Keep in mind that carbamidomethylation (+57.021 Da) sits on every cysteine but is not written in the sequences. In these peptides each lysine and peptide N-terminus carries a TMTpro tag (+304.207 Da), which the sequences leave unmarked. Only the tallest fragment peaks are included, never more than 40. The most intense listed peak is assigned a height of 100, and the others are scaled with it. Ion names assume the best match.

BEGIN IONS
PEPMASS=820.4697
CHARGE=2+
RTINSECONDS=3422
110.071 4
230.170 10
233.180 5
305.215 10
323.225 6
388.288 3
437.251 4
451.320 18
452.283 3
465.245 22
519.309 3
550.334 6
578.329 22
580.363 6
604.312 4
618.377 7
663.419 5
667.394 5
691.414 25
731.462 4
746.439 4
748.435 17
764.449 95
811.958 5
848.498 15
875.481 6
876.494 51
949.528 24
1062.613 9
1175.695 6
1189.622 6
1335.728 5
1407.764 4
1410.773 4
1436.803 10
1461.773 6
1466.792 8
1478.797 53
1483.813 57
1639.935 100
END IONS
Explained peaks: 1639.935 -> p+; 764.449 -> y4+; 876.494 -> b5+; 691.414 -> b3+; 949.528 -> y6+; 578.329 -> b2+; 465.245 -> b1+; 451.320 -> y1+; 748.435 -> b4+; 848.498 -> a5+; 305.215 -> tag ion; 1062.613 -> y7+; 550.334 -> a2+; 1175.695 -> y8+; 580.363 -> y2+; 875.481 -> y5-NH3+; 1189.622 -> b8+; 663.419 -> a3+; 667.394 -> y3+; 811.958 -> p-NH3++; 746.439 -> y4-H2O+; 437.251 -> a1+
Candidate peptides:
- CLLGQPSEK	near certain
PTMs: only the fixed ones; Mass error: -0.7 ppm; Residues whose order the peaks leave open: none

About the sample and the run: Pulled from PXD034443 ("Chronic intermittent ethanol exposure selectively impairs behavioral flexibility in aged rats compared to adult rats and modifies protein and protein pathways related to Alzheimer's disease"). Taxonomy: Rattus norvegicus. Experimental condition: material: hippocampus; time: young adult (8 weeks old at start); tmt mix: ethanol gavage and water gavage rats; fraction: 10. Proteolytic enzyme: trypsin. These spectra were measured on Q Exactive HF.